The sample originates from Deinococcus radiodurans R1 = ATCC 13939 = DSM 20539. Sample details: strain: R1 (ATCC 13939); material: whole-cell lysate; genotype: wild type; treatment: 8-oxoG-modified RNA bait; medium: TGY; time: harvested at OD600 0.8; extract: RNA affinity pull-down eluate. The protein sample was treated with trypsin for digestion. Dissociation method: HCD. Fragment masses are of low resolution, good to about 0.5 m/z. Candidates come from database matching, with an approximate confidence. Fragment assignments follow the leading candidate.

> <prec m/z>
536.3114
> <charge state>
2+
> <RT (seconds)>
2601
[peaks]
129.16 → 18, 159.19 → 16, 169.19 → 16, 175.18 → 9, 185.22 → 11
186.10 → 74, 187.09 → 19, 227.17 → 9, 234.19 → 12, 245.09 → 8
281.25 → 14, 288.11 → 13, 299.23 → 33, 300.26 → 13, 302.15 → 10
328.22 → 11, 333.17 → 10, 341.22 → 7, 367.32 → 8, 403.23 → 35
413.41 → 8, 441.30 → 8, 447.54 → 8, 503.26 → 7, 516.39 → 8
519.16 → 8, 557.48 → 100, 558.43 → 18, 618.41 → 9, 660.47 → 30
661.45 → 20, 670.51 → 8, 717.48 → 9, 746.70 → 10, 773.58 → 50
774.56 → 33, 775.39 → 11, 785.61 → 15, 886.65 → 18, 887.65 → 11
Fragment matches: 234.19 (y(2)) | 333.17 (y(3)) | 302.15 (y(6)++) | 660.47 (y(7)) | 773.58 (y(8)) | 886.65 (y(9)) | 186.10 (b(2)) | 299.23 (b(3)) | 129.16 (y(1)-H2O) | 169.19 (b(2)-NH3) | 281.25 (b(3)-H2O) | 441.30 (a(5)) | 774.56 (y(8) M+1) | 887.65 (y(9) M+1)
Leading candidate: GQILGGNVVSK
Confidence: confident
Modified residues: none; Theoretical neutral mass: 1070.6084 Da; Mass error: -0.2 ppm; Cleavages seen: 6 of 10; Protein match: DNA-directed RNA polymerase subunit beta' (rpoC, Q9RVW0); Position in protein: 188-198; Measured neutral mass: 1070.608 Da